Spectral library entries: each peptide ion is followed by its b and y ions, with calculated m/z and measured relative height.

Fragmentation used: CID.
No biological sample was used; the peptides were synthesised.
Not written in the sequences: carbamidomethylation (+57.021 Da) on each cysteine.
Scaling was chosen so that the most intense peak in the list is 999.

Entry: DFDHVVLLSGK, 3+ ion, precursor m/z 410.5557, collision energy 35
146.087 2 y3++
147.113 13 y1
202.629 52 y4++
204.134 17 y2
258.098 6 b4++
259.171 95 y5++
263.103 130 b2
291.166 162 y3
307.632 16 b5++
308.705 12 y6++
357.166 157 b6++
358.239 20 y7++
378.130 6 b3
404.250 286 y4
426.769 6 y8++
470.250 54 b8++
484.282 999 y9++
513.766 8 b9++
515.188 25 b4
517.334 238 y5
542.277 6 b10++
557.816 31 y10++
614.257 42 b5
616.403 27 y6
713.325 102 b6
715.471 9 y7
826.409 47 b7

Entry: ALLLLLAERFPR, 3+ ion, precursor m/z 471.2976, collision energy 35
175.119 7 y1
185.128 141 b2
210.124 1 y3++
272.172 7 y2
288.174 11 y4++
298.213 88 b3
352.696 41 y5++
388.214 68 y6++
411.297 77 b4
419.240 28 y3
444.756 131 y7++
497.326 47 b9++
501.298 213 y8++
524.381 38 b5
557.840 311 y9++
570.861 6 b10++
614.382 999 y10++
619.387 13 b11++
637.465 29 b6
670.924 11 y11++
704.384 1 y5
708.502 16 b7
775.421 1 y6
837.544 2 b8
993.646 1 b9

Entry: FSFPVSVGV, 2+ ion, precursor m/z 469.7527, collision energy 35
175.108 238 y2
235.108 13 b2
274.176 204 y3
361.208 807 y4
382.176 85 b3
460.277 532 y5
479.229 44 b4
557.329 236 y6
578.297 999 b5
665.329 214 b6
704.398 7 y7
764.398 517 b7
791.430 2 y8
821.419 162 b8

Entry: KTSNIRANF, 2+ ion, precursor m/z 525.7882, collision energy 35
166.086 21 y1
230.150 61 b2
254.137 1 y4++
280.129 16 y2
317.182 7 b3
350.709 12 b6++
351.166 13 y3
367.701 1 y6++
386.227 21 b7++
411.217 5 y7++
431.225 16 b4
443.249 354 b8++
461.741 23 y8++
507.267 254 y4
544.309 30 b5
620.352 90 y5
700.410 41 b6
734.394 106 y6
771.447 20 b7
821.426 670 y7
885.490 17 b8
922.474 999 y8

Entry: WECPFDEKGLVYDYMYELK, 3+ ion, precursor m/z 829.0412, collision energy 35
260.197 66 y2
276.655 1 y4++
316.129 334 b2
342.175 16 y5++
389.239 86 y3
423.707 12 y6++
476.160 545 b3
481.220 24 y7++
552.303 179 y4
562.752 113 y8++
573.213 47 b4
575.237 39 b9++
612.286 87 y9++
631.779 165 b10++
668.828 60 y10++
681.313 310 b11++
683.343 238 y5
697.339 47 y11++
720.281 91 b5
761.387 142 y12++
762.845 96 b12++
835.308 51 b6
846.407 386 y6
883.421 93 y14++
901.890 63 b14++
956.956 91 y15++
961.434 422 y7
964.351 126 b7
967.410 31 b15++
1048.942 46 b16++
1092.446 58 b8
1113.463 99 b17++
1124.497 999 y8
1150.019 95 y18++
1223.565 241 y9
1262.551 58 b10
1336.649 28 y10
1361.620 45 b11
1393.671 91 y11
1521.766 6 y12
1524.683 4 b12
1650.808 26 y13
1765.835 1 y14
1912.904 7 y15

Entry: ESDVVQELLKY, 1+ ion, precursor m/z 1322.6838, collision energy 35
423.260 26 y3
431.177 19 b4
530.246 53 b5
536.344 115 y4
658.304 156 b6
665.387 236 y5
787.347 383 b7
793.445 189 y6
892.514 150 y7
900.431 948 b8
991.582 431 y8
1013.515 999 b9
1106.609 143 y9
1141.610 324 b10
1193.641 196 y10

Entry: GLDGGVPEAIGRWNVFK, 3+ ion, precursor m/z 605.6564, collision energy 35
171.113 2 b2
197.128 1 y3++
254.150 1 y4++
286.140 19 b3
294.181 2 y2
343.161 8 b4
347.190 1 y5++
393.250 1 y3
400.183 5 b5
425.240 2 y6++
499.251 45 b6
507.293 1 y4
510.293 3 y8++
545.811 6 y9++
561.799 7 b12++
596.304 18 b7
610.333 1 y10++
658.859 226 y11++
693.372 2 y5
708.393 47 y12++
711.860 1 b14++
725.346 1 b8
736.904 90 y13++
761.394 2 b15++
765.415 251 y14++
822.928 999 y15++
834.928 1 b16++
849.473 1 y6
879.470 1 y16++
906.494 1 y7
909.468 1 b10
966.489 1 b11
1019.578 1 y8
1090.616 1 y9
1122.590 1 b12
1316.711 1 y11

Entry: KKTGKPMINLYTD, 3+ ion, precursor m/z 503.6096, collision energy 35
235.092 240 y2
257.197 6 b2
272.184 11 b5++
320.711 1 b6++
358.245 3 b3
386.231 9 b7++
398.156 32 y3
415.266 9 b4
442.773 50 b8++
499.794 7 b9++
511.240 3 y4
543.361 28 b5
547.781 13 y9++
556.336 214 b10++
576.292 2 y10++
625.283 38 y5
626.816 11 y11++
637.868 951 b11++
640.414 6 b6
688.392 999 b12++
738.367 2 y6
771.455 2 b7
869.407 1 y7
884.539 2 b8
966.460 2 y8

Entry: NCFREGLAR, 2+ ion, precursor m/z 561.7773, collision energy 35
175.119 284 y1
208.634 3 y4++
246.156 134 y2
273.156 8 y5++
275.081 229 b2
351.206 32 y6++
354.150 5 b5++
359.240 69 y3
382.661 17 b6++
416.262 999 y4
422.149 113 b3
424.741 412 y7++
439.203 32 b7++
474.721 44 b8++
504.756 186 y8++
545.304 785 y5
578.250 198 b4
701.405 26 y6
707.293 554 b5
764.314 82 b6
848.474 28 y7
877.398 305 b7
948.436 999 b8
1008.504 2 y8

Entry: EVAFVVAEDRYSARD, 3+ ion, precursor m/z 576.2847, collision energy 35
181.095 1 y3++
224.611 1 y4++
229.118 15 b2
290.146 3 y2
300.155 11 b3
306.143 3 y5++
361.183 8 y3
384.193 20 y6++
441.707 57 y7++
447.224 11 b4
448.215 31 y4
506.228 167 y8++
541.747 427 y9++
546.292 29 b5
558.788 69 b10++
591.281 791 y10++
611.278 32 y5
640.815 999 y11++
645.361 7 b6
714.349 185 y12++
716.398 9 b7
719.354 8 b13++
749.868 362 y13++
767.379 4 y6
797.405 22 b14++
799.402 5 y14++
845.440 2 b8
882.406 2 y7
960.467 2 b9
1011.449 1 y8

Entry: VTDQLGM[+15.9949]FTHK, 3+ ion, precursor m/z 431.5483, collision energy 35
147.113 11 y1
193.113 1 y3++
201.123 124 b2
266.648 5 y4++
284.172 15 y2
316.150 10 b3
340.165 10 y5++
368.676 44 y6++
385.219 27 y3
444.209 11 b4
489.247 70 y8++
532.288 32 y4
546.761 746 y9++
557.293 10 b5
573.766 9 b10++
597.285 999 y10++
614.314 6 b6
679.323 7 y5
736.345 32 y6
761.350 3 b7
849.429 15 y7
908.418 1 b8
977.487 1 y8
1009.466 1 b9

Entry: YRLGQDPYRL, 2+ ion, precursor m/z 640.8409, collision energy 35
288.203 5 y2
320.172 19 b2
367.185 1 b6++
396.206 1 y6++
433.256 3 b3
451.266 2 y3
481.259 1 y8++
490.277 5 b4
497.243 2 b8++
548.319 977 y4
559.309 3 y9++
575.294 40 b9++
618.336 17 b5
663.346 5 y5
733.363 999 b6
791.405 3 y6
830.416 4 b7
848.426 18 y7
961.510 31 y8
993.479 10 b8
1149.580 1 b9

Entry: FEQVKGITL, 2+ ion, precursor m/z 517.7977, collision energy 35
233.150 513 y2
266.179 2 y5++
277.118 579 b2
345.184 7 b6++
346.234 5 y3
379.742 106 y7++
403.255 108 y4
405.177 267 b3
444.263 45 y8++
452.250 524 b8++
504.245 320 b4
531.350 314 y5
630.419 411 y6
632.340 160 b5
689.362 17 b6
758.477 999 y7
802.446 823 b7
887.520 39 y8
903.493 360 b8